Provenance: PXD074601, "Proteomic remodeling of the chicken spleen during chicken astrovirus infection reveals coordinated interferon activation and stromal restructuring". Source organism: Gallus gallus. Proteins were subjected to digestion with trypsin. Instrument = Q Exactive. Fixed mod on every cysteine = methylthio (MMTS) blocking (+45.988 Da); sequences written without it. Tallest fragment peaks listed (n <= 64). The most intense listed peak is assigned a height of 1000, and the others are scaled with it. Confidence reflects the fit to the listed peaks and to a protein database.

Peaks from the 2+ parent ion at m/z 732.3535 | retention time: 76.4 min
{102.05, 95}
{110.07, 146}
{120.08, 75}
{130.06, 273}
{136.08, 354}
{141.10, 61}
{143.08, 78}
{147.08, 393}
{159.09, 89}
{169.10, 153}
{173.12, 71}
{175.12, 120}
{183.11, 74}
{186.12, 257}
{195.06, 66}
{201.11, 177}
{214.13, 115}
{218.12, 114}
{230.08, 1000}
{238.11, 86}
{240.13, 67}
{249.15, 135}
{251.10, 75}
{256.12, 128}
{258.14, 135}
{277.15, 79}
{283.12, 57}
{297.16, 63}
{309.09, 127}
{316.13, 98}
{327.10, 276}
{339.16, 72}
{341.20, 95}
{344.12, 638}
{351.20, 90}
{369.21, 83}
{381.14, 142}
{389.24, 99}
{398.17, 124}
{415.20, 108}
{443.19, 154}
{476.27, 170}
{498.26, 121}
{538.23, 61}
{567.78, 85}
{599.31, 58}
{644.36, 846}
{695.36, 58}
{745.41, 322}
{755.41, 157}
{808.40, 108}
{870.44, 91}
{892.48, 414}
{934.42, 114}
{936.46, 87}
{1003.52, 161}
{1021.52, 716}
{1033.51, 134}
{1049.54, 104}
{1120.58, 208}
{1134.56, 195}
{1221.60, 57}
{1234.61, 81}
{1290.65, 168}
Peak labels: 389.24 = y3 +IEK; 476.27 = y4 +S; 644.36 = y6 +PA; 745.41 = y7 +T; 892.48 = y8 +F; 1021.52 = y9 +E; 1120.58 = y10 +V; 230.08 = b2 +DN; 344.12 = b3 +N; 443.19 = b4 +V; 1003.52 = y9-H2O; 327.10 = b3-NH3; 316.13 = a3; 369.21 = internal-PASI; 498.26 = internal-PASIE; 102.05 = imm(E); 120.08 = imm(F)
First choice: DNNVEFTPASIEK
Match confidence: high, 99%
Other possibilities: none
Monoisotopic mass: 1462.6940 Da
Error: -1.1 ppm
Intensity explained: 49%
Species: Gallus gallus